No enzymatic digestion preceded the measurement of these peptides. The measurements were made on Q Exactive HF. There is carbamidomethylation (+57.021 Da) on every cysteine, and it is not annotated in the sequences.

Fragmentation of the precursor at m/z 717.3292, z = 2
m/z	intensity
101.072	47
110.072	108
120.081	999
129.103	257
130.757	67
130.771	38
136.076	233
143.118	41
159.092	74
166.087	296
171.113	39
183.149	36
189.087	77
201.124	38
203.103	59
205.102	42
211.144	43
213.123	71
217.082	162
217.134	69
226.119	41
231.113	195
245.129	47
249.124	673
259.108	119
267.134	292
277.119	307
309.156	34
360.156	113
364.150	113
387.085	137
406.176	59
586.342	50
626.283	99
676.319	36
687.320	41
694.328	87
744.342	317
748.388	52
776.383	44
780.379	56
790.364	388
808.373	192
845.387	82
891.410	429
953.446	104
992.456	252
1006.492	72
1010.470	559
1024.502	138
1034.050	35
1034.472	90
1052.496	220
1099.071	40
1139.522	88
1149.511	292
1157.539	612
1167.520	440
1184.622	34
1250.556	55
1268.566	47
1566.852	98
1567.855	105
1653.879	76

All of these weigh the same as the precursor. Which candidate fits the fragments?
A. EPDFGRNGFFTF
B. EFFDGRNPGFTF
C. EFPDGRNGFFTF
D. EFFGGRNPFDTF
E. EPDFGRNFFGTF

Option: D; peptide: EFFGGRNPFDTF. b and y ion matches: 4 for A, 7 for B, 6 for C, 12 for D and 4 for E.

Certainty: 0.99
Ions assigned: 166.087 (y1) | 267.134 (y2) | 626.283 (y5) | 953.446 (y8) | 1010.470 (y9) | 1157.539 (y10) | 277.119 (b2) | 694.328 (b6) | 808.373 (b7) | 1052.496 (b9) | 1167.520 (b10) | 1268.566 (b11) | 364.150 (y3-18) | 992.456 (y9-18) | 1139.522 (y10-18) | 259.108 (b2-18) | 406.176 (b3-18) | 676.319 (b6-18) | 790.364 (b7-18) | 1149.511 (b10-18) | 1250.556 (b11-18) | 249.124 (a2) | 780.379 (a7) | 1024.502 (a9) | 189.087 (int(DT-28)) | 217.082 (int(DT)) | 217.134 (int(PF-28)) | 245.129 (int(PF)) | 360.156 (int(PFD)) | 120.081 (F immonium)